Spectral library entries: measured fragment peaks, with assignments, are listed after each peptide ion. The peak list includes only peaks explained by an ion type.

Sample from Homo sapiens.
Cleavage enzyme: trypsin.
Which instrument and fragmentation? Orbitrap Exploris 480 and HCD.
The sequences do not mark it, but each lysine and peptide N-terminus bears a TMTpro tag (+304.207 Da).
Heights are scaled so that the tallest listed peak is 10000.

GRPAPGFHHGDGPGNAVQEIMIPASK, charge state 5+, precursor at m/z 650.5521
pic 110.071 intensité 1046 imm. H, pic 141.102 intensité 1901 int(PA-CO), pic 169.097 intensité 1376 int(PA), pic 240.098 intensité 501 int(QE-H2O), pic 258.108 intensité 1635 int(QE), pic 305.214 intensité 565 cleaved tag,
pic 353.724 intensité 2080 y4++, pic 451.320 intensité 1429 y1, pic 497.590 intensité 535 b12+++, pic 538.352 intensité 3779 y2, pic 548.948 intensité 1017 b14+++, pic 562.818 intensité 1296 b8++,
pic 586.963 intensité 7300 b15+++, pic 609.389 intensité 2443 y3, pic 610.641 intensité 10000 b16+++, pic 631.347 intensité 1132 b9++, pic 643.665 intensité 2103 b17+++, pic 686.351 intensité 1946 b18+++,
pic 706.442 intensité 8740 y4, pic 717.371 intensité 2214 b11++, pic 729.365 intensité 1528 b19+++, pic 745.882 intensité 757 b12++, pic 879.940 intensité 1282 b15++, pic 915.459 intensité 1932 b16++,
pic 964.993 intensité 1390 b17++, pic 1124.628 intensité 559 b8
Match probability: 99%

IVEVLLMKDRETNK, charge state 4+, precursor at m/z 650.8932
pic 305.214 intensité 10000 cleaved tag, pic 390.304 intensité 3646 a1, pic 418.298 intensité 8139 b1, pic 451.320 intensité 6259 y1, pic 476.281 intensité 2345 y5++, pic 517.367 intensité 3537 b2,
pic 565.363 intensité 1180 y2, pic 646.409 intensité 8823 b3, pic 666.411 intensité 1774 y3, pic 745.478 intensité 5960 b4, pic 858.561 intensité 3302 b5, pic 928.549 intensité 1310 y10++,
pic 951.546 intensité 1558 y5, pic 971.646 intensité 1179 b6, pic 1092.136 intensité 1500 y13++
Match probability: 99%